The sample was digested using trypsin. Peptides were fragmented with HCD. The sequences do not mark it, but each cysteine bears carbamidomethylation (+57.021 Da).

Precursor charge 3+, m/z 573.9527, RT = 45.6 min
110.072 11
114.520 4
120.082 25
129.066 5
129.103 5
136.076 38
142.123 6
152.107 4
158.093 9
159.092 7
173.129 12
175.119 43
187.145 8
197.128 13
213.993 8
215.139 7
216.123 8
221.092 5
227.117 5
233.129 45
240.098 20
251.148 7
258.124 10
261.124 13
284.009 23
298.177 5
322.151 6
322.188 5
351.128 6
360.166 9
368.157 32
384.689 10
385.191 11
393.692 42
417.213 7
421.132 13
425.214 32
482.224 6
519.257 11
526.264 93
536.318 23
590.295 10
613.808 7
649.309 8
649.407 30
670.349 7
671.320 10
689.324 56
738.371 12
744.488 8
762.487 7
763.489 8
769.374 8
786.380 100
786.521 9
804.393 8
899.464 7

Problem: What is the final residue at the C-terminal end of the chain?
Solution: Arginine, symbol R.

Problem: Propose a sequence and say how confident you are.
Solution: LTAWYGELPYTYSR
Confidence: secure

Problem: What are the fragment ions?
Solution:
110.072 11 unknown
114.520 4 unknown
120.082 25 unknown
129.066 5 unknown
129.103 5 unknown
136.076 38 imm Y
142.123 6 unknown
152.107 4 unknown
158.093 9 y1-NH3
159.092 7 imm W
173.129 12 unknown
175.119 43 y1
187.145 8 a2
197.128 13 b2-H2O
213.993 8 unknown
215.139 7 b2
216.123 8 unknown
221.092 5 int YG
227.117 5 unknown
233.129 45 int PY-CO
240.098 20 unknown
251.148 7 unknown
258.124 10 int AW
261.124 13 int PY
284.009 23 unknown
298.177 5 unknown
322.151 6 unknown
322.188 5 unknown
351.128 6 unknown
360.166 9 unknown
368.157 32 unknown
384.689 10 y6-H2O(2+)
385.191 11 unknown
393.692 42 y6(2+)
417.213 7 unknown
421.132 13 unknown
425.214 32 y3
482.224 6 unknown
519.257 11 unknown
526.264 93 y4
536.318 23 unknown
590.295 10 unknown
613.808 7 unknown
649.309 8 unknown
649.407 30 unknown
670.349 7 unknown
671.320 10 y5-H2O
689.324 56 y5
738.371 12 unknown
744.488 8 unknown
762.487 7 unknown
763.489 8 unknown
769.374 8 unknown
786.380 100 y6
786.521 9 unknown
804.393 8 unknown
899.464 7 y7

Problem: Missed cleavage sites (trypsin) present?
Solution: There are none.

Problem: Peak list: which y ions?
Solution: y1, y3, y4, y5, y6 and y7.